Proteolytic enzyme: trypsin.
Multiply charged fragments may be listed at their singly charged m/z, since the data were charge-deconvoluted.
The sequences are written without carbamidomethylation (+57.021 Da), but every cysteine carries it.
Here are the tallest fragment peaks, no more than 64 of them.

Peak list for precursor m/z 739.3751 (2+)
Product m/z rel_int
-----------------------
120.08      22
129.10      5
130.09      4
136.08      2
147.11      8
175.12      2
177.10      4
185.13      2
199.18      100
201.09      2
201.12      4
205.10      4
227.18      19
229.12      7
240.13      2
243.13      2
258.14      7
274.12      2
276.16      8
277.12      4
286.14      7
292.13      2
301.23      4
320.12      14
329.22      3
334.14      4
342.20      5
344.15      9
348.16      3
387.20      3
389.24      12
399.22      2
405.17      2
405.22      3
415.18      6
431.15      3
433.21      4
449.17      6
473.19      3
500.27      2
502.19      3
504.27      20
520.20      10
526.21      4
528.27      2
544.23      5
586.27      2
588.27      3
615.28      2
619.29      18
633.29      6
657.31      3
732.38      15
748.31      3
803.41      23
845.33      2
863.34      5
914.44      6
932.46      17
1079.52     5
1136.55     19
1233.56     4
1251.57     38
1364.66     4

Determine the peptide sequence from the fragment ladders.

With a charge of 2+, the precursor at m/z 739.3751 amounts to 1476.736 Da as a neutral molecule.

Reading from the C-terminal end, the y series starts at water plus a proton (19.018):
y1 147.11: +128.09 = K
y2 276.16: +129.05 = E
y3 389.24: +113.08 = L/I
y4 504.27: +115.03 = D
y5 619.29: +115.02 = D
y6 732.38: +113.09 = L/I
y7 803.41: +71.03 = A
y8 932.46: +129.05 = E
y9 1079.52: +147.06 = F
y10 1136.55: +57.03 = G
y11 1251.57: +115.02 = D
y12 1364.66: +113.09 = L/I
From the end of the y ladder to the whole peptide (MH+): 113.08 = L/I

From a start of one proton (1.007), the b ions read from the N-terminal end:
b2 227.18: +226.17 = a gap consistent with L/I + L/I
b3 342.20: +115.02 = D
b4 399.22: +57.02 = G

For the matched peptide, IIDGFEALDDLEK, the calculated mass is 1476.735 Da. The mass differences alone cannot distinguish L from I.

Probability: 99%
Peak identities:
imm(F) 120.08
y1-H2O 129.10
y1-NH3 130.09
y1 147.11
int GF-CO 177.10
int AL 185.13
a2 199.18
int EA 201.09
int ID-CO 201.12
int GF 205.10
b2 227.18
int ID 229.12
int LE 243.13
y2-H2O 258.14
y2 276.16
int FE 277.12
int IDG 286.14
int DGF 320.12
int GFE 334.14
b3 342.20
int LDD 344.15
int FEA 348.16
y3 389.24
b4 399.22
int GFEA 405.17
int ALDD 415.18
int IDGF 433.21
int DGFE 449.17
int DDLE 473.19
y4 504.27
y5 619.29
y6 732.38
y7 803.41
y8-H2O 914.44
y8 932.46
y9 1079.52
y10 1136.55
y11-H2O 1233.56
y11 1251.57
y12 1364.66